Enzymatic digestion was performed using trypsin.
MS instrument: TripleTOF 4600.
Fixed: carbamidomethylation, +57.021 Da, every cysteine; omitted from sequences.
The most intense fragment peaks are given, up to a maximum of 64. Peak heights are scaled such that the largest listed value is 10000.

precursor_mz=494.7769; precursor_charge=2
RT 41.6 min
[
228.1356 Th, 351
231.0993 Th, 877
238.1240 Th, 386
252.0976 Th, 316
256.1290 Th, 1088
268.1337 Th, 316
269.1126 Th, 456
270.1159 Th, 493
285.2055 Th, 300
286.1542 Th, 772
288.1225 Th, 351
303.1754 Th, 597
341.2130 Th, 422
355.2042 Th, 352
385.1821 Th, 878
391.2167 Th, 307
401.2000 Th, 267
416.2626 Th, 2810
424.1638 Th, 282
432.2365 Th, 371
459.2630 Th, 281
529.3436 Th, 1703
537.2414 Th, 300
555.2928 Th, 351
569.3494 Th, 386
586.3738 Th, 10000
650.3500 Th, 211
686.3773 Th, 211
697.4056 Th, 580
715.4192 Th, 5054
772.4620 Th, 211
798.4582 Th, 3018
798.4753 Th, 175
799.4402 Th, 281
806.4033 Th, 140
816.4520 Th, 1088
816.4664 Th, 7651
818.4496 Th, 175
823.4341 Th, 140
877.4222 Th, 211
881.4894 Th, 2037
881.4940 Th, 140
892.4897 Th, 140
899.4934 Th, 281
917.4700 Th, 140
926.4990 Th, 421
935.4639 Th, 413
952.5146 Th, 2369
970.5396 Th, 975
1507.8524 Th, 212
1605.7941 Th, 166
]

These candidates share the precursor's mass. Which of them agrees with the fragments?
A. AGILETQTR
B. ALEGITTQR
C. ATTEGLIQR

Chosen: C (ATTEGLIQR).

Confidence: 0.99
Labelled peaks: y_5 at 586.3738, y_6 at 715.4192, y_7-H2O at 798.4582, y_3 at 416.2626, y_4 at 529.3436, b_3-H2O at 256.1290, y_7 at 816.4520, int TE at 231.0993, y_2-NH3 at 286.1542, y_2 at 303.1754, y_6-H2O at 697.4056, y_5-NH3 at 569.3494, int TEG at 288.1225, y_8^2 at 459.2630, y_7-NH3 at 799.4402, y_8-H2O at 899.4934, b_7 at 686.3773